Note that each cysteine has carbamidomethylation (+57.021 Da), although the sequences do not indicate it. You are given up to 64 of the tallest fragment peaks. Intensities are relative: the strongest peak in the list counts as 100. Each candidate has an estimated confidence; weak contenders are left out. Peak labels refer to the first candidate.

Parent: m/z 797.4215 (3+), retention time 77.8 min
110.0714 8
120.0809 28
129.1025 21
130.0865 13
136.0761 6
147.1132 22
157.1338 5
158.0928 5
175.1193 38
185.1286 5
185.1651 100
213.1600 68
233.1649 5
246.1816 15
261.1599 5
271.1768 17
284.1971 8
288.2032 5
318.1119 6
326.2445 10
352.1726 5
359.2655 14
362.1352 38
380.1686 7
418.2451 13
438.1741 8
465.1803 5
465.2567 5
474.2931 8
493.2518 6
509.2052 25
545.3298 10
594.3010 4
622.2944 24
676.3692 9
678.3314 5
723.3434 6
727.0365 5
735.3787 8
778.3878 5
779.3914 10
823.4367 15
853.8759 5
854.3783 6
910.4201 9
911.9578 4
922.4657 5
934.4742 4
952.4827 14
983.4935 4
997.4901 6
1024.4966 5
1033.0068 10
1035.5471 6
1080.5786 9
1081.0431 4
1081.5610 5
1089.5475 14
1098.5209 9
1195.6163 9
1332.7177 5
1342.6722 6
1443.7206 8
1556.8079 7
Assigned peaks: 110.0714 = immonium H; 120.0809 = immonium F; 129.1025 = y1-H2O; 130.0865 = y1-NH3; 147.1132 = y1; 157.1338 = IA-CO internal; 185.1286 = IA internal; 185.1651 = a2; 213.1600 = b2; 246.1816 = y2; 284.1971 = VIA internal; 318.1119 = MAD internal; 326.2445 = b3; 359.2655 = y3; 380.1686 = AGNH internal; 438.1741 = GNHE internal; 465.1803 = FMAD internal; 474.2931 = y4; 545.3298 = y5; 676.3692 = y6; 823.4367 = y7; 911.9578 = y15^2+; 934.4742 = y8-H2O; 952.4827 = y8; 997.4901 = y17^2+; 1024.4966 = y18-NH3^2+; 1033.0068 = y18^2+; 1080.5786 = y9; 1081.0431 = y19-NH3^2+; 1089.5475 = y19^2+; 1342.6722 = y11; 1443.7206 = y12; 1556.8079 = y13
Proposed peptides:
1. IVIAGNHELTFDKEFMADLVK (99%)
Modifications: none
Molecular formula: C109H172N26O32S
Calculated mass: 2389.2352 Da
Matched intensity: 61%
Cleavages seen: 16 of 20
Protein match: Metallophosphoesterase MPPED2 (MPPED2, Q15777)
Protein's organism: Homo sapiens
Measured neutral mass: 2389.243 Da

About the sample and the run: This one is from Homo sapiens. Enzyme used for proteolysis: trypsin. How were the ions fragmented? By HCD.